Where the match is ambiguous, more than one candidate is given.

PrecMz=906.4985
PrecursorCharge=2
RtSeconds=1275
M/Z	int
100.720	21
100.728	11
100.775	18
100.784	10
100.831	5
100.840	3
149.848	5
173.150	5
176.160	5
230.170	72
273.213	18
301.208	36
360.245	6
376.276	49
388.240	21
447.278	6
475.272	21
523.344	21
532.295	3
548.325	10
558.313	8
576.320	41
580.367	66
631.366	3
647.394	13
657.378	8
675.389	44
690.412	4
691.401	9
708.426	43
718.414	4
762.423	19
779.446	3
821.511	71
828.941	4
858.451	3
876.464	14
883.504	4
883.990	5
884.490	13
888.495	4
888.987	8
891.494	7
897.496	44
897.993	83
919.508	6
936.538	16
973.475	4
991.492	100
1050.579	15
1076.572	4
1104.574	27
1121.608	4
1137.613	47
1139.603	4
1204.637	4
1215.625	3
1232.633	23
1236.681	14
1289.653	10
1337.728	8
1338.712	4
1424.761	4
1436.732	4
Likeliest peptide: [TMT6plex]-ASSTVSNDIQGFK[TMT6plex], very high
Molecular formula: C73[13C]8H132N18[15N]2O26
Monoisotopic mass: 1810.9831 Da
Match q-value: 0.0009
Protein's organism: Chlamydomonas reinhardtii
Measured neutral mass: 1810.982 Da
Peak labels: y1 at 376.276, y2 at 523.344, y3 at 580.367, y4 at 708.426, y5 at 821.511, y6 at 936.538, y7 at 1050.579, y8 at 1137.613, y9 at 1236.681, y10 at 1337.728, y11 at 1424.761, b1 at 301.208, b2 at 388.240, b3 at 475.272, b4 at 576.320, b5 at 675.389, b6 at 762.423, b7 at 876.464, b8 at 991.492, b9 at 1104.574, b10 at 1232.633, b11 at 1289.653, b12 at 1436.732, y4-H2O at 690.412, y4-NH3 at 691.401, y6-NH3 at 919.508, b4-H2O at 558.313, b5-H2O at 657.378, b7-H2O at 858.451, b8-H2O at 973.475, a1 at 273.213, a2 at 360.245, a3 at 447.278, a4 at 548.325, a5 at 647.394, a10 at 1204.637, precursor-H2O(2+) at 897.496, precursor-NH3(2+) at 897.993, tag ion at 230.170

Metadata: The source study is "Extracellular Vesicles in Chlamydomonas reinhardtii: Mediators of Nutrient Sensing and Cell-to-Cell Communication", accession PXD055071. Organism of origin: Chlamydomonas reinhardtii. Experimental condition: material: extracellular vesicles from culture medium. The digesting enzyme was trypsin. Fragmentation was carried out by HCD, with Orbitrap Fusion as the instrument.